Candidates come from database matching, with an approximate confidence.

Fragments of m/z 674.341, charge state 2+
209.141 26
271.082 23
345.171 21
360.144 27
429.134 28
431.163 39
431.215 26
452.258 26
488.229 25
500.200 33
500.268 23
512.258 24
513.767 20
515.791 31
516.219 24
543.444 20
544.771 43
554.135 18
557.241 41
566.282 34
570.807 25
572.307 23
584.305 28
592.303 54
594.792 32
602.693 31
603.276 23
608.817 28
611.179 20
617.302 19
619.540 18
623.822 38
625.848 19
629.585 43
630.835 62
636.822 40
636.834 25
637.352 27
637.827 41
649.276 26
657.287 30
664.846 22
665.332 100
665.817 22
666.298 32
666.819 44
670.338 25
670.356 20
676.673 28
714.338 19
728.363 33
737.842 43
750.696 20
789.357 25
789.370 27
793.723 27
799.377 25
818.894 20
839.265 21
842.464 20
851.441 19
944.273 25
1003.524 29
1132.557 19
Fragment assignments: 789.370 is y7 | 1003.524 is y9 +TI | 1132.557 is y10 +E | 630.835 is y11++ +K | 345.171 is b3 +SKE | 636.822 is b11++ | 670.338 is b6-H2O | 799.377 is b7-NH3 | 592.303 is b10-H2O++ | 665.332 is parent-H2O++ | 665.817 is parent-NH3++
Best match: SKETIEQEKQAG
ID confidence: highly likely, 90%
Mods: none
Monoisotopic mass: 1346.6678 Da
Share of listed intensity explained: 23%
Cleavages seen: 5 of 11
Organism: Mus musculus
Neutral mass: 1346.667 Da
Stretches of unproven order: T4-I5, E6-A11

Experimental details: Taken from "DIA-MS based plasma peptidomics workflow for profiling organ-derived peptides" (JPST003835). Sample: Mus musculus. Conditions of this sample: material: liver; extract: endogenous peptide extract. The workflow contained no protease digestion step. Tandem mass spectra were obtained on timsTOF HT.